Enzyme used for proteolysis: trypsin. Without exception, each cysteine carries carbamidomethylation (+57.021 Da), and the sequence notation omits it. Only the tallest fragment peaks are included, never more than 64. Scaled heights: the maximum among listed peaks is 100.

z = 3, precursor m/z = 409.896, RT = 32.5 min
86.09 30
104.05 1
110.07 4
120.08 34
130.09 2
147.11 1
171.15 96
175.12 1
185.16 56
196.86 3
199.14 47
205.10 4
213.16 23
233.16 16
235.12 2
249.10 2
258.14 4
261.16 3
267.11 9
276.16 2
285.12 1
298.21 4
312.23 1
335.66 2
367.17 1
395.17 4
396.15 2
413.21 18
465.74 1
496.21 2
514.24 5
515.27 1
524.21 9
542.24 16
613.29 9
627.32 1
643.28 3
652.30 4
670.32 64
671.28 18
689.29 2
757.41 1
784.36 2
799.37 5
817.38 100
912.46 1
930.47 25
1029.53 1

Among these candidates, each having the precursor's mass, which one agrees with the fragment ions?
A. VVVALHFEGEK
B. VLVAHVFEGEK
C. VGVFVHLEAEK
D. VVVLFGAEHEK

D; VVVLFGAEHEK. Ion matches (b and y): 8 for A, 4 for B, 2 for C and 13 for D.

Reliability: confident
Identified fragments:
86.09: imm(L/I)
110.07: imm(H)
120.08: imm(F)
130.09: y1-NH3
147.11: y1
171.15: a2
185.16: internal-VL-CO
199.14: b2
205.10: internal-FG
213.16: internal-VL
233.16: internal-LF-CO
249.10: internal-EH-H2O
258.14: y2-H2O
261.16: internal-LF
267.11: internal-EH
276.16: y2
298.21: b3
312.23: internal-VVL
335.66: y6²⁺
395.17: internal-GAEH
396.15: internal-EHE
413.21: y3
465.74: y8²⁺
515.27: y9²⁺
613.29: y5
652.30: y6-H2O
670.32: y6
799.37: y7-H2O
817.38: y7
912.46: y8-H2O
930.47: y8
1029.53: y9